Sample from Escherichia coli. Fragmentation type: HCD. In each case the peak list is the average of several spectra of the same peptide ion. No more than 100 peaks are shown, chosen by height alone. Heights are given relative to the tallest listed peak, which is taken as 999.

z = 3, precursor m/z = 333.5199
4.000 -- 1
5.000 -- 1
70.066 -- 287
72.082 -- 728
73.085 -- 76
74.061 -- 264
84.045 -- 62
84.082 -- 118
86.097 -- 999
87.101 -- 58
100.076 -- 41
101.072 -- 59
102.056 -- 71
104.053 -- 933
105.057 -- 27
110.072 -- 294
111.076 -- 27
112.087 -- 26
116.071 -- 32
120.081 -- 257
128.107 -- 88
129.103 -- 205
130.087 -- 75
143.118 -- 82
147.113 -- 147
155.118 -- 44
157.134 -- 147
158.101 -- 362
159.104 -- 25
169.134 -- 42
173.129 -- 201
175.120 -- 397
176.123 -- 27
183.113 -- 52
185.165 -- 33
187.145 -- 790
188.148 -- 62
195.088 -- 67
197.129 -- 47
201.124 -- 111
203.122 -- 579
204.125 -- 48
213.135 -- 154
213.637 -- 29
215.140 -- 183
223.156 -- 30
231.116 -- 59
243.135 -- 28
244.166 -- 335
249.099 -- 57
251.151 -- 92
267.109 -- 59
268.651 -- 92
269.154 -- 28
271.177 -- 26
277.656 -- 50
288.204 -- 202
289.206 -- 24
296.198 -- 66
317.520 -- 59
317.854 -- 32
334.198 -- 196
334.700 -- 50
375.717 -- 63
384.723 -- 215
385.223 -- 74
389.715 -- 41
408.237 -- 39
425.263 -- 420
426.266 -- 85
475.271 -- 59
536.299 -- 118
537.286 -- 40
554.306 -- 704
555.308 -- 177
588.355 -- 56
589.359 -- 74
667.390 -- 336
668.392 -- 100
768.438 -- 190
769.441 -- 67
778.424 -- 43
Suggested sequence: MVTLEHLR [99%]
Mods: none | Monoisotopic mass: 997.5379 Da | Explained intensity: 75% | Bond coverage: 6 of 7 | Taxon: Escherichia coli
Ions assigned: 72.082 = immonium V | 73.085 = immonium V isotope | 74.061 = immonium T | 84.045 = immonium E-H2O | 86.097 = immonium L/I | 87.101 = immonium L/I isotope | 102.056 = immonium E | 104.053 = immonium M | 105.057 = immonium M isotope | 110.072 = immonium H | 111.076 = immonium H isotope | 112.087 = immonium R-NH3 | 173.129 = int. VT-CO | 175.120 = y1 | 176.123 = y1 isotope | 183.113 = int. VT-H2O | 187.145 = int. TL-CO | 188.148 = int. TL-CO isotope | 197.129 = int. TL-H2O | 201.124 = int. VT | 203.122 = a2 | 204.125 = a2 isotope | 213.135 = y3++ | 213.637 = y3++ isotope | 215.140 = int. TL | 223.156 = int. HL-CO | 231.116 = b2 | 243.135 = int. LE | 249.099 = int. EH-H2O | 251.151 = int. HL | 267.109 = int. EH | 268.651 = y4-H2O++ | 269.154 = y4-H2O++ isotope | 271.177 = y2-NH3 | 277.656 = y4++ | 288.204 = y2 | 289.206 = y2 isotope | 375.717 = y6-H2O++ | 384.723 = y6++ | 385.223 = y6++ isotope | 408.237 = y3-NH3 | 425.263 = y3 | 426.266 = y3 isotope | 536.299 = y4-H2O | 554.306 = y4 | 555.308 = y4 isotope | 667.390 = y5 | 668.392 = y5 isotope | 768.438 = y6 | 769.441 = y6 isotope